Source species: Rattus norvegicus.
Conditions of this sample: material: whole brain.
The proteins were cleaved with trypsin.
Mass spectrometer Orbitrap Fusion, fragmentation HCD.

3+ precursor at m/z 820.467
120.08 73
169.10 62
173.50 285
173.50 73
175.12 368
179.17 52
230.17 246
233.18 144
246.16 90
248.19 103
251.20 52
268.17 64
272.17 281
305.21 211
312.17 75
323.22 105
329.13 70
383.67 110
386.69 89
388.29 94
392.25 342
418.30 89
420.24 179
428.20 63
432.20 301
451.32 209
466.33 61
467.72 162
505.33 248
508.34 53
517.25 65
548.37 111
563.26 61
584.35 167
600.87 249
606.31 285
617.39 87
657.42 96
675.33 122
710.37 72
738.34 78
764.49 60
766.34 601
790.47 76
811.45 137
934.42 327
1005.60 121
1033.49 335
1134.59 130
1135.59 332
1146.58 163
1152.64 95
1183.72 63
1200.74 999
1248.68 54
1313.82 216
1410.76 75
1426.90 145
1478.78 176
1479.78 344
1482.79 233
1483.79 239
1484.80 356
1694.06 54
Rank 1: [+304.2071]-DGEC[+57.0215]PAVIIPSK[+304.2071]PLAQR (prob. 99%)
Chemical formula: C96[13C]14H185N25[15N]4O31S | Cleavages seen: 9 of 16 | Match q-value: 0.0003 | Taxon: Rattus norvegicus | Measured neutral mass: 2458.379 Da
Interpreted peaks: 169.10 [PA internal] | 175.12 [y1] | 268.17 [PAV internal] | 305.21 [whole tag] | 329.13 [C[+57.0215]PA internal] | 392.25 [a1] | 420.24 [b1] | 428.20 [C[+57.0215]PAV internal] | 584.35 [y5] | 600.87 [y8²⁺] | 606.31 [b3] | 617.39 [PSK[+304.2071] internal] | 657.42 [y9²⁺] | 738.34 [a4] | 766.34 [b4] | 934.42 [b6] | 1033.49 [b7] | 1146.58 [b8] | 1183.72 [y8-NH3] | 1200.74 [y8] | 1313.82 [y9] | 1426.90 [y10] | 1694.06 [y13]